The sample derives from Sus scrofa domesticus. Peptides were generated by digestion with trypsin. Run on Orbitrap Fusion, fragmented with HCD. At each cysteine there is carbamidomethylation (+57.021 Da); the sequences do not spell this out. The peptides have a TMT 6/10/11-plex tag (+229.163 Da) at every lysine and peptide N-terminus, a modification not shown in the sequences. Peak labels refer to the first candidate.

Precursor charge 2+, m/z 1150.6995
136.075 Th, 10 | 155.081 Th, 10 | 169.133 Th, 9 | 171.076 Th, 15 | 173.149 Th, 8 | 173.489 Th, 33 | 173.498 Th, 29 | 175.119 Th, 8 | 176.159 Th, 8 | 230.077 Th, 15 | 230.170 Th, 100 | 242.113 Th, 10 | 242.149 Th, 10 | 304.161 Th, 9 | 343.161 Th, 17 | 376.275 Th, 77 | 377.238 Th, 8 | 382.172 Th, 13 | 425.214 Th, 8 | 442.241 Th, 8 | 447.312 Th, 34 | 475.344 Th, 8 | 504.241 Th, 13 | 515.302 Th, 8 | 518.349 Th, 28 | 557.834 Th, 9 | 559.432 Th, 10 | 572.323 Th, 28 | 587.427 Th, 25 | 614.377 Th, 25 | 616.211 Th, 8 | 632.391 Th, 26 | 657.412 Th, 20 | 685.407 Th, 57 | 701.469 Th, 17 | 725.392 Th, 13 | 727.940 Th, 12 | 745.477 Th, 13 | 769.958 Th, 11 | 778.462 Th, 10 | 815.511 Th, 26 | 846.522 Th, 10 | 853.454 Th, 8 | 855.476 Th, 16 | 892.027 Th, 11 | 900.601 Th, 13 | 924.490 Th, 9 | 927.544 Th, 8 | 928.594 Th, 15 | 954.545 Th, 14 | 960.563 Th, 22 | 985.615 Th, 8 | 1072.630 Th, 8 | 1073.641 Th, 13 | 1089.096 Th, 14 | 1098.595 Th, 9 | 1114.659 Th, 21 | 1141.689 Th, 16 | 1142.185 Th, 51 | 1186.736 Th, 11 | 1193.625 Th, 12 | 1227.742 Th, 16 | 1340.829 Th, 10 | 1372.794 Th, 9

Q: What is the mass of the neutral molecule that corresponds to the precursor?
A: Result 2299.384 Da; calc: (m/z − 1.00728) × 2.

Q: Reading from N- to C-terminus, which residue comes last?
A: Lysine (K)

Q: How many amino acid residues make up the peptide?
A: A total of 15 residues.

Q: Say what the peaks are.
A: 376.275 (y1 +K), 447.312 (y2 +A), 518.349 (y3 +A), 632.391 (y4 +N), 745.477 (y5 +L), 846.522 (y6 +T), 960.563 (y7 +N), 1073.641 (y8 +I), 1186.736 (y9 +L), 1372.794 (y11 +GE), 587.427 (b1 +K), 701.469 (b2 +N), 815.511 (b3 +N), 928.594 (b4 +L), 985.615 (b5 +G), 1114.659 (b6 +E), 1227.742 (b7 +L), 614.377 (b7++), 1340.829 (b8 +I), 727.940 (b9++ +N), 778.462 (b10++ +T), 892.027 (b12++ +LN), 927.544 (b13++ +A), 954.545 (b14-NH3++), 559.432 (a1), 900.601 (a4), 1141.689 (prec-H2O++), 1142.185 (prec-NH3++), 230.170 (whole tag)

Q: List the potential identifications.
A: KNNLGELINTLNAAK
Confidence: 99%
Other candidates: nothing close